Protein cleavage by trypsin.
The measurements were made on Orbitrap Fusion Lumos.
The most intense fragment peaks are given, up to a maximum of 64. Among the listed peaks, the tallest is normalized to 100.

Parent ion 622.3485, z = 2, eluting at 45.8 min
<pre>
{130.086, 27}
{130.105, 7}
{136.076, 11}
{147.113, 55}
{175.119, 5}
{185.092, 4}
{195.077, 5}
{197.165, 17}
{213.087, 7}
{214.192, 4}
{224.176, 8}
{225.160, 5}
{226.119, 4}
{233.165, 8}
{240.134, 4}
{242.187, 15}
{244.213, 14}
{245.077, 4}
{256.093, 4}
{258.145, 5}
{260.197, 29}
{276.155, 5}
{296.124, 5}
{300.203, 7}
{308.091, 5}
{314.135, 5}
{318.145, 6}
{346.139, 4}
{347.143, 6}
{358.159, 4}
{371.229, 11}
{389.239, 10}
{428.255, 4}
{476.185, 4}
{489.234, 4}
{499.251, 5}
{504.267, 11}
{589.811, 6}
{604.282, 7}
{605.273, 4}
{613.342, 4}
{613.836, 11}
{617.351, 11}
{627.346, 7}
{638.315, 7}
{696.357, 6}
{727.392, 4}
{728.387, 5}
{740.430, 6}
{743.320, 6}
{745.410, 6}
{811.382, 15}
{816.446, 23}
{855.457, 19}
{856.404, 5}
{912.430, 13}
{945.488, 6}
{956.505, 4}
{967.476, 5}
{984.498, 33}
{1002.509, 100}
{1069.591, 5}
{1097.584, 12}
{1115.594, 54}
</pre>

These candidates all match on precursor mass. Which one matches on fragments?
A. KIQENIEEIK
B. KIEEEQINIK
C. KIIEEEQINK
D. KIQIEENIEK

A
b and y ions that find a matching peak: 10 for A, 8 for B, 5 for C and 8 for D.

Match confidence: 0.99
Peak annotations: 147.113 (y1+), 260.197 (y2+), 389.239 (y3+), 745.410 (y6+), 1002.509 (y8+), 1115.594 (y9+), 242.187 (b2+), 855.457 (b7+), 984.498 (b8+), 1097.584 (b9+), 130.086 (y1-NH3+), 371.229 (y3-H2O+), 727.392 (y6-H2O+), 728.387 (y6-NH3+), 224.176 (b2-H2O+), 225.160 (b2-NH3+), 967.476 (b8-NH3+), 214.192 (a2+), 956.505 (a8+), 1069.591 (a9+), 613.836 (precursor-NH3++)